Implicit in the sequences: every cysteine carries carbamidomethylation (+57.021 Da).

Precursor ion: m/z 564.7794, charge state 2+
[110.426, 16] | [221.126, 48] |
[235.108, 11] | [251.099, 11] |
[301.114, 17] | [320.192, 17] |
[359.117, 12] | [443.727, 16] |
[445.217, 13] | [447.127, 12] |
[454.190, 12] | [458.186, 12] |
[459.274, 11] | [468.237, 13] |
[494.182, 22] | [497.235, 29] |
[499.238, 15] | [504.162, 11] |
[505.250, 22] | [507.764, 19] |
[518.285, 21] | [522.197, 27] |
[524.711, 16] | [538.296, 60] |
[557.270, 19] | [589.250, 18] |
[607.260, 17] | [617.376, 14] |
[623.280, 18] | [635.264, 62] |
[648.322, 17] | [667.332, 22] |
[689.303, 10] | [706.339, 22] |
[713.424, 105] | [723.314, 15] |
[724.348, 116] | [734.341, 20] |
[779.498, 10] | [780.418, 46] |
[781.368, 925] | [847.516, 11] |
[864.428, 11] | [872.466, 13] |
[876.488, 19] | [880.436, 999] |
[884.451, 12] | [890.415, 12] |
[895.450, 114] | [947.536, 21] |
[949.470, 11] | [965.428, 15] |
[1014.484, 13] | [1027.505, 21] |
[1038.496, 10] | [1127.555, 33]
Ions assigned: y(5) (667.332); y(6) (724.348); y(7) (781.368); y(8) (880.436); y(9) (1027.505); y(6)-18 (706.339); y(9)-18^2 (505.250); a(2) (221.126); a(3) (320.192); internal GGED (359.117)
Possible sequences: {"TFVGGEDYLK": 0.99}
Modifications: none
Theoretical neutral mass: 1127.5499 Da
Precursor error: -5.0 ppm
Share of listed intensity explained: 68%
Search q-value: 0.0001
Protein match: CMP/dCMP-type deaminase domain-containing protein (PDIGIT_LOCUS2198, A0A9W4XQN5)
Position in protein: 62-71

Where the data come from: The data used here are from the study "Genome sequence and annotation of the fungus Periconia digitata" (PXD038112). Source species: Periconia digitata. Sample details: strain: Y3 (CNCM I-4278); material: mycelium. Protein digestion was performed with trypsin. Which instrument? timsTOF Pro.